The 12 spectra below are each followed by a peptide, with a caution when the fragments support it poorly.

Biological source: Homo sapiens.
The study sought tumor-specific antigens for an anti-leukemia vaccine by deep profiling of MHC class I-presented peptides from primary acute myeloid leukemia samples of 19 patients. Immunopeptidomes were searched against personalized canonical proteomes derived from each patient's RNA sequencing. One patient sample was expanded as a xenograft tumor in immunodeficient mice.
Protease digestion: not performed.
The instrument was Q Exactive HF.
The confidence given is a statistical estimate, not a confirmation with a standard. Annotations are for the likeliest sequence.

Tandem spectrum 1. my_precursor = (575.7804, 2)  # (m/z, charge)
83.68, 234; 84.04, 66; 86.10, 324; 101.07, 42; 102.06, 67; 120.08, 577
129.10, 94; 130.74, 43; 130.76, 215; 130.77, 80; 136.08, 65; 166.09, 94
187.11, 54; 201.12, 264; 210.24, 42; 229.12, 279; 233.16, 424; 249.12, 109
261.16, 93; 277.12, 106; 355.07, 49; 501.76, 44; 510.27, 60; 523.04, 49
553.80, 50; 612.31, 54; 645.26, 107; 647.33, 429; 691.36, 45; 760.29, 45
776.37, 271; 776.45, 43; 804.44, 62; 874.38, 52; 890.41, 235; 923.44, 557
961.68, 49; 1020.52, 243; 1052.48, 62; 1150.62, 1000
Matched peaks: none
Interpretation: no peptide assigned
Neutral mass: 1149.546 Da

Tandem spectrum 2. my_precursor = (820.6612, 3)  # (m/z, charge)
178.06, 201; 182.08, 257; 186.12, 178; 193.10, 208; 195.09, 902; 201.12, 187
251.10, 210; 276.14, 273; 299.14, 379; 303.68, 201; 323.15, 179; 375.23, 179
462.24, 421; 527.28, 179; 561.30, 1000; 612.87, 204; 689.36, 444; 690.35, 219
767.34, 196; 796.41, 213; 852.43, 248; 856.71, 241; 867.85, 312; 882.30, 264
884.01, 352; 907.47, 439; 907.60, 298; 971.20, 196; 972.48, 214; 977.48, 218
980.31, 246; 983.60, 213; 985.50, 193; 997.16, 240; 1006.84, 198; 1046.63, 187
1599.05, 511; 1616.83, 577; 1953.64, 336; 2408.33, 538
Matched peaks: none
Interpretation: no confident match
Neutral mass: 2458.962 Da

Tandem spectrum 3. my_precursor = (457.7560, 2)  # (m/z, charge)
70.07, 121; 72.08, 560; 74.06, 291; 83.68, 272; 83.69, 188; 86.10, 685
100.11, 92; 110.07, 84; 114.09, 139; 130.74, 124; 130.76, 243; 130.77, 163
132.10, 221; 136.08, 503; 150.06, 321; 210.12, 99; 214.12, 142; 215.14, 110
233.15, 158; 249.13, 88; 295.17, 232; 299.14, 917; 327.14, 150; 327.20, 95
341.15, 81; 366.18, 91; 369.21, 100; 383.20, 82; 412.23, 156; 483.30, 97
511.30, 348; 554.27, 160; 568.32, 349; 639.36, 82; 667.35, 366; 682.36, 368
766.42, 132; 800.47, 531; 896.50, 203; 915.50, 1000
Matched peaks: none
Interpretation: no peptide assigned
Neutral mass: 913.497 Da

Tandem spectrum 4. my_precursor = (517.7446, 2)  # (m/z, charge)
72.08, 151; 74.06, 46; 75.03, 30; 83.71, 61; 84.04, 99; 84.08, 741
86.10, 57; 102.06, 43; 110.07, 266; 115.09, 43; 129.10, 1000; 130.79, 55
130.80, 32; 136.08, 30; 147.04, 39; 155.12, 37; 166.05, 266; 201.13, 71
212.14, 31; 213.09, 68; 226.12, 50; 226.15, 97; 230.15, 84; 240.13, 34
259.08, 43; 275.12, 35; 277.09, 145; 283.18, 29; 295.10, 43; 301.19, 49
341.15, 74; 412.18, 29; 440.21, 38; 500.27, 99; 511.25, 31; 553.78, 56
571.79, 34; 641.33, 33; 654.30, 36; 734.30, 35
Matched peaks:
166.05 y_1
295.10 y_2
734.30 y_6
230.15 b_2
301.19 b_3
641.33 b_6
277.09 y_2-18
212.14 b_2-18
283.18 b_3-18
74.06 a_1
341.15 int. PQD
412.18 int. APQD
440.21 int. PQDV
72.08 Imm-V
84.04 Imm-E-18
84.08 Imm-K-17
102.06 Imm-E
Interpretation: TKAPQDVEM[Oxidation]
Posterior probability: 0.95
Close rivals: n/a
PTMs: oxidation on M9 | Bond coverage: 5 of 8 | From protein: Uncharacterized protein C11orf98 (C11orf98, E9PRG8) | Residues: 108-116 | Organism: Homo sapiens | Neutral mass: 1033.475 Da

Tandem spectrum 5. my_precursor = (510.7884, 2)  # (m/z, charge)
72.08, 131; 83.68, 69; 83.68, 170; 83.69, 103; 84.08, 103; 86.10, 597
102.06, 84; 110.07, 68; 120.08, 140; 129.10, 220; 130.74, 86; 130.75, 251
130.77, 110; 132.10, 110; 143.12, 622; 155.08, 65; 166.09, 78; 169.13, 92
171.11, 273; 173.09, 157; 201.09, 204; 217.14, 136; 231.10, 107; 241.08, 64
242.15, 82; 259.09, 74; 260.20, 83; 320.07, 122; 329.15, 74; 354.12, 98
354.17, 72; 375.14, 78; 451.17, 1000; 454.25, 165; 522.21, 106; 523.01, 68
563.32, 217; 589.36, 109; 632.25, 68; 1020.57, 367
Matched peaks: none
Interpretation: none found
Neutral mass: 1019.562 Da

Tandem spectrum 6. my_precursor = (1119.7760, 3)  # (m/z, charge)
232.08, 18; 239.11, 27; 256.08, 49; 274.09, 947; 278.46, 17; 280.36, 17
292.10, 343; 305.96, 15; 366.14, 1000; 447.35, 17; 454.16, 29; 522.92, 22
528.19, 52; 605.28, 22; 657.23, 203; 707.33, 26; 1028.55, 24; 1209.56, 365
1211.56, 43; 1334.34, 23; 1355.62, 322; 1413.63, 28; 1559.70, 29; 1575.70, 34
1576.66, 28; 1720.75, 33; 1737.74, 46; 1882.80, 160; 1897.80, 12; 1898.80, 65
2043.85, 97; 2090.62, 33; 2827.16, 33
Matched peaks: none
Interpretation: no peptide assigned
Neutral mass: 3356.306 Da

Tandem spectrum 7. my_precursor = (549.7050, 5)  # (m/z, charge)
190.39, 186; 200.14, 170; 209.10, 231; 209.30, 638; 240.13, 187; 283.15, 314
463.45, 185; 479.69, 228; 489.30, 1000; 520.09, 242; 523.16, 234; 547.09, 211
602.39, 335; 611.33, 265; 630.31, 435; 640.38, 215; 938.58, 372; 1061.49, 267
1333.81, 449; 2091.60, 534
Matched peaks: none
Interpretation: no reliable match
Neutral mass: 2743.489 Da

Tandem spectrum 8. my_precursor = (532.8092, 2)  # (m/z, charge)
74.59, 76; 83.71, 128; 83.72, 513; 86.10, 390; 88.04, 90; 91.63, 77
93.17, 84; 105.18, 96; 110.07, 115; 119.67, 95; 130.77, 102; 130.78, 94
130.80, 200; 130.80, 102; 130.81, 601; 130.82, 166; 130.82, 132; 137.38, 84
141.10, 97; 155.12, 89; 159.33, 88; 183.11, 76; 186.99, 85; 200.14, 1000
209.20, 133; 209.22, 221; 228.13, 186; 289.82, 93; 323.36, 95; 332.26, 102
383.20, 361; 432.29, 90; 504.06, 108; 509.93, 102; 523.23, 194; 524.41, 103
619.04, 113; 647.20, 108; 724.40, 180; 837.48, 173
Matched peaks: none
Interpretation: not identified
Neutral mass: 1063.604 Da

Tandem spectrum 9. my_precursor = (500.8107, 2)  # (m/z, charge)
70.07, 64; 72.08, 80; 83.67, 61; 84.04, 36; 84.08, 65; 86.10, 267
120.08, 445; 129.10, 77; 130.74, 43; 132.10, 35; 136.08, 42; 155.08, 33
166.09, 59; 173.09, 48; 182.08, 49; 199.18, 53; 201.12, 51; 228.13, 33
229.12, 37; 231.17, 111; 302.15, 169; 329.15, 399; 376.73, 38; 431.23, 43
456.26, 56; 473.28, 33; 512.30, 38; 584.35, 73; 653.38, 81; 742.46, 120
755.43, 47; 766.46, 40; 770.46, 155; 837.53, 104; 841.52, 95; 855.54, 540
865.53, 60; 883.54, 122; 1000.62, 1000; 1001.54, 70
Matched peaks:
231.17 y_2
456.26 b_4
584.35 b_5
770.46 b_7
883.54 b_8
653.38 b_6-18
376.73 b_7-18^2+
865.53 b_8-18
742.46 a_7
855.54 a_8
1000.62 p
72.08 Imm-V
84.08 Imm-K-17
86.10 Imm-L/I
Interpretation: RLADKSVLV
Posterior probability: 0.85
Close rivals: something else [0.15]
PTMs: none | Bond coverage: 4 of 8 | From protein: Condensin complex subunit 1 (NCAPD2, Q15021) | Residues: 412-420 | Organism: Homo sapiens | Neutral mass: 999.607 Da

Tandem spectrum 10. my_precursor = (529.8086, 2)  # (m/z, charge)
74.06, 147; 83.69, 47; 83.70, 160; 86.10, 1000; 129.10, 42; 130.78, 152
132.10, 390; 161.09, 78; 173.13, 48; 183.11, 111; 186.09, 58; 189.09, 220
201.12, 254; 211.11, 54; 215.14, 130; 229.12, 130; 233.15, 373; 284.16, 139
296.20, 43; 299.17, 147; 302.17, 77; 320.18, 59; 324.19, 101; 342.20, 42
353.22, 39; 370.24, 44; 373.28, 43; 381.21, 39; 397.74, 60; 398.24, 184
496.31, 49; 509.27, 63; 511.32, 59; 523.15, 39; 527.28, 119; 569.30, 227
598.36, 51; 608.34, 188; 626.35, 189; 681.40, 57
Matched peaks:
132.10 y_1
233.15 y_2
320.18 y_3
229.12 b_2
342.20 b_3
527.28 b_5
626.35 b_6
215.14 y_2-18
302.17 y_3-18
211.11 b_2-18
324.19 b_3-18
381.21 b_4-18
509.27 b_5-18
608.34 b_6-18
201.12 a_2
598.36 a_6
161.09 int. ST-28
186.09 int. GQ
189.09 int. ST
299.17 int. IGQ
398.24 int. VIGQ
74.06 Imm-T
86.10 Imm-L/I
Interpretation: EVIGQVLSTL
Posterior probability: 0.99
Close rivals: n/a
PTMs: none | Bond coverage: 7 of 9 | From protein: V-type proton ATPase subunit S1 (ATP6AP1, Q15904) | Residues: 201-210 | Organism: Homo sapiens | Neutral mass: 1057.603 Da

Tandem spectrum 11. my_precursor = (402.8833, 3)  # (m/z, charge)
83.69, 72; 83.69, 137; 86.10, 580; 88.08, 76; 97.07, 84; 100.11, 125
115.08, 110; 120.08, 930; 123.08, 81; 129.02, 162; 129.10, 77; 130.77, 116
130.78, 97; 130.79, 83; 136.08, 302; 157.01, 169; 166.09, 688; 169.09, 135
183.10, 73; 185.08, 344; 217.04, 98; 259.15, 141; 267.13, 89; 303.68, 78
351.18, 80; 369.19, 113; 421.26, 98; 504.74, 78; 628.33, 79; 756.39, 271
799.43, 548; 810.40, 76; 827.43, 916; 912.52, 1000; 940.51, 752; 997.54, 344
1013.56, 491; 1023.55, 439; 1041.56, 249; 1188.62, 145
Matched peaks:
166.09 y_1
267.13 y_2
628.33 b_4
756.39 b_5
827.43 b_6
940.51 b_7
1041.56 b_8
810.40 b_6-17
1023.55 b_8-18
799.43 a_6
912.52 a_7
1013.56 a_8
86.10 Imm-L/I
120.08 Imm-F
Interpretation: RRWEQALTF
Posterior probability: 0.90
Close rivals: n/a
PTMs: none | Bond coverage: 5 of 8 | From protein: Mitoguardin 1 (MIGA1, Q8NAN2) | Residues: 222-230 | Organism: Homo sapiens | Neutral mass: 1205.628 Da

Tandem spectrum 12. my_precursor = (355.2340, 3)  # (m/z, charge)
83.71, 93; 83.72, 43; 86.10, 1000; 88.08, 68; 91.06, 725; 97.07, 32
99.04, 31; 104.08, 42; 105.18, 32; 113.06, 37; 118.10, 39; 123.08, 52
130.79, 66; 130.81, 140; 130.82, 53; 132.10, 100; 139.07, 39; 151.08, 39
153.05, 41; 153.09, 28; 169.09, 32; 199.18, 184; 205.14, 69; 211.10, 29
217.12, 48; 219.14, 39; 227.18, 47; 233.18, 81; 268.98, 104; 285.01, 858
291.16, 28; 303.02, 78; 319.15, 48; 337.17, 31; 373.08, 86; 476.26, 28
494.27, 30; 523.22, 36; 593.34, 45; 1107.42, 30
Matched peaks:
132.10 y_1
494.27 b_4
593.34 b_5
227.18 y_2-18
476.26 b_4-18
86.10 Imm-L/I
Interpretation: HKEVVLLLL
Posterior probability: 0.50
Close rivals: something else [0.50]
Neutral mass: 1062.680 Da